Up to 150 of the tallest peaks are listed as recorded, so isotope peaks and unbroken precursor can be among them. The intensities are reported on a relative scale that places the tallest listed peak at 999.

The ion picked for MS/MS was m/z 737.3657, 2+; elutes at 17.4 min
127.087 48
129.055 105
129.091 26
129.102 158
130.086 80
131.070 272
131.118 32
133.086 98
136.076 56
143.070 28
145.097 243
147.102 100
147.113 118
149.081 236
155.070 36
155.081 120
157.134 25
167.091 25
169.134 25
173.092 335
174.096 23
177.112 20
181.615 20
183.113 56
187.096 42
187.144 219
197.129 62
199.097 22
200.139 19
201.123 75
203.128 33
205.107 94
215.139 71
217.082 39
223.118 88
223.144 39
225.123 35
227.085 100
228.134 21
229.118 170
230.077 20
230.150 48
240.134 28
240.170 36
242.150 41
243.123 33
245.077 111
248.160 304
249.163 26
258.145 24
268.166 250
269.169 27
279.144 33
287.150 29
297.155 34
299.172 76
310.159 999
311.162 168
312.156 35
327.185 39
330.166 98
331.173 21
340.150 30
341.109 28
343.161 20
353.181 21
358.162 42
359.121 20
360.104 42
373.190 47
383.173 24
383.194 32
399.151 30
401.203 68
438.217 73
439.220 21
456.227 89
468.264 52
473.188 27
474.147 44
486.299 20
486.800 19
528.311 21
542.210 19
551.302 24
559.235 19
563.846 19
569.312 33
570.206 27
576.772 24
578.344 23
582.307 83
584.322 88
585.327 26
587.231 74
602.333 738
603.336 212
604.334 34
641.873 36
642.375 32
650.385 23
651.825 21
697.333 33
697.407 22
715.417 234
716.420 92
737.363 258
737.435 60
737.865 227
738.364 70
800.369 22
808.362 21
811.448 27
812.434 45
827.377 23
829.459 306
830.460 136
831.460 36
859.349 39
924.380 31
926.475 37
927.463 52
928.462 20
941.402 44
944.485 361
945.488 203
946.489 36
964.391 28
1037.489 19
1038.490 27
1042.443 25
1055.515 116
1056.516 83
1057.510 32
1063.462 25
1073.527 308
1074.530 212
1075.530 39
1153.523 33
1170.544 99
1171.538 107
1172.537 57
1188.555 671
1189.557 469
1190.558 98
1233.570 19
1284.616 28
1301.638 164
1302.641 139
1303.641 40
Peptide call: ATLDEDNLK(bio)TK (highly likely)
Modifications: biotinylation on K9
Theoretical neutral mass: 1472.7181 Da
Bonds covered: 9 of 10
Residues the ladder does not order: A1-T2
Peak identities: y1 (147.113), y2 (248.160), y3 (602.333), y4 (715.417), y5 (829.459), y6 (944.485), y7 (1073.527), y8 (1188.555), y9 (1301.638), b2 (173.092), b4 (401.203), y1-18 (129.102), y1-17 (130.086), y2-18 (230.150), y3-18 (584.322), y4-18 (697.407), y5-18 (811.448), y5-17 (812.434), y6-18 (926.475), y6-17 (927.463), y7-18 (1055.515), y8-18 (1170.544), y8-17 (1171.538), y9-17 (1284.616), b2-18 (155.081), b3-18 (268.166), b4-18 (383.194), a2 (145.097), precursor^2 (737.363), internal TL-28 (187.144), internal TL-18 (197.129), internal NL-28 (200.139), internal LD-28 (201.123), internal TL (215.139), internal DE-28 (217.082), internal NL (228.134), internal LD (229.118), internal DN (230.077), internal DE (245.077), internal TLD-18 (312.156), internal TLD (330.166), internal LDE-18 (340.150), internal EDN-18 (341.109), internal DNL (343.161), internal LDE (358.162), internal EDN (359.121), internal DED (360.104), internal K(bio)T-18 (438.217), internal K(bio)T (456.227), internal LK(bio) (468.264), internal LDED (473.188), internal DEDN (474.147), internal LK(bio)T-18 (551.302), internal LK(bio)T (569.312), internal NLK(bio) (582.307), internal DNLK(bio) (697.333), b2 13C (174.096), y2 13C (249.163), b3-18 13C (269.169), internal K(bio)T-18 13C (439.220), y3-18 13C (585.327), y3 13C (603.336), y3 13C2 (604.334), y4 13C (716.420), precursor^2 13C (737.865), precursor^2 13C2 (738.364), y5 13C (830.460), y5 13C2 (831.460), y6-17 13C (928.462), y6 13C (945.488), y6 13C2 (946.489), y7-18 13C (1056.516), y7-18 13C2 (1057.510), y7 13C (1074.530), y7 13C2 (1075.530), y8-17 13C (1172.537), y8 13C (1189.557), y8 13C2 (1190.558), y9 13C (1302.641), y9 13C2 (1303.641)

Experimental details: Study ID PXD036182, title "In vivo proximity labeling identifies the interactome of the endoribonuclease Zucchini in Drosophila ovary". The sample was obtained from Drosophila melanogaster. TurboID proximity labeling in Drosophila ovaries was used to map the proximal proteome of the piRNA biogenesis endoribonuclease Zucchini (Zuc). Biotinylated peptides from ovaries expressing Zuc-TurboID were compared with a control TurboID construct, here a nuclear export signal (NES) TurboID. Sample conditions: material: ovary; genotype: transgenic Zucchini-TurboID; treatment: bait: Zucchini-TurboID; extract: streptavidin-enriched biotinylated peptides. Proteins were proteolysed with trypsin. Instrument: Orbitrap Eclipse, HCD.